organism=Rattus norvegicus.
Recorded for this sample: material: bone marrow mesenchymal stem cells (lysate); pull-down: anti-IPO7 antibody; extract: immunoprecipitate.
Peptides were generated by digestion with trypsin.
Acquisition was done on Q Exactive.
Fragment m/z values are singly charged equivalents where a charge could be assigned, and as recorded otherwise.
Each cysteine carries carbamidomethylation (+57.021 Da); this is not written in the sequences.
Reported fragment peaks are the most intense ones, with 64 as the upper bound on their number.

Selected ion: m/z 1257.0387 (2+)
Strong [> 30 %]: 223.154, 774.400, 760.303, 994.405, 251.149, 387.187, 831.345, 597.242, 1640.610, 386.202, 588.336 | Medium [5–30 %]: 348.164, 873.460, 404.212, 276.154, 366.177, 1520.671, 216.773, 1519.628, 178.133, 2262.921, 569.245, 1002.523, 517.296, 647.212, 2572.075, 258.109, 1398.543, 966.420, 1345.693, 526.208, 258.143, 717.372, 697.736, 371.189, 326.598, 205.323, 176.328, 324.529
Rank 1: HIDCAYAYCNENEVGEAIQEK
How sure: firm, 99%
Chemical formula: C105H157N29O39S2
Theoretical neutral mass: 2512.0635 Da
Share of listed intensity explained: 79%
Observed mass: 2512.063 Da
Fragment matches: {"y2": 276.154, "y3": 404.212, "y4": 517.296, "y5": 588.336, "y6": 717.372, "y7": 774.400, "y8": 873.460, "y9": 1002.523, "y19": 2262.921, "b2": 251.149, "b3": 366.177, "b4": 526.208, "b5": 597.242, "b6": 760.303, "b7": 831.345, "b8": 994.405, "b13": 1640.610, "y2-18": 258.143, "y3-18": 386.202, "y3-17": 387.187, "b3-18": 348.164, "a2": 223.154, "a5": 569.245, "QE internal": 258.109, "IQE internal": 371.189}